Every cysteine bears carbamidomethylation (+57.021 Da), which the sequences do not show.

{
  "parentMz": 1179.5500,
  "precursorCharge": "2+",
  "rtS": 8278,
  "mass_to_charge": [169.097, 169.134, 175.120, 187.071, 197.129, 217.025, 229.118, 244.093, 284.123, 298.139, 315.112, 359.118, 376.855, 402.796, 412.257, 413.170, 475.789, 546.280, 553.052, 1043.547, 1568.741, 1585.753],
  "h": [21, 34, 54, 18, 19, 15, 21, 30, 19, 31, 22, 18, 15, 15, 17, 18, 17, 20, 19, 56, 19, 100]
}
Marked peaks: 169.134 = int(VP-CO); 175.120 = y_1; 187.071 = int(DA); 197.129 = int(VP); 229.118 = int(DL); 244.093 = b_3; 315.112 = int(PGC); 359.118 = b_4; 546.280 = y_5; 1043.547 = y_10; 1568.741 = y_15-NH3; 1585.753 = y_15
Peptide: GDADLDSVPGCLDAVNNVGGWAR
P(correct): 0.90
Chemical formula: C98H152N30O36S; Calculated monoisotopic mass: 2357.0706 Da; Error: +6.3 ppm; Cleavages seen: 6 of 22

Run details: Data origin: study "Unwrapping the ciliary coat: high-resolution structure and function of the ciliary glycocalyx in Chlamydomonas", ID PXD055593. The specimen is from Chlamydomonas reinhardtii. The sample: strain: M32; genotype: wild type; material: isolated cilia. The proteins were cleaved with trypsin. Which instrument and fragmentation? Q Exactive HF and HCD.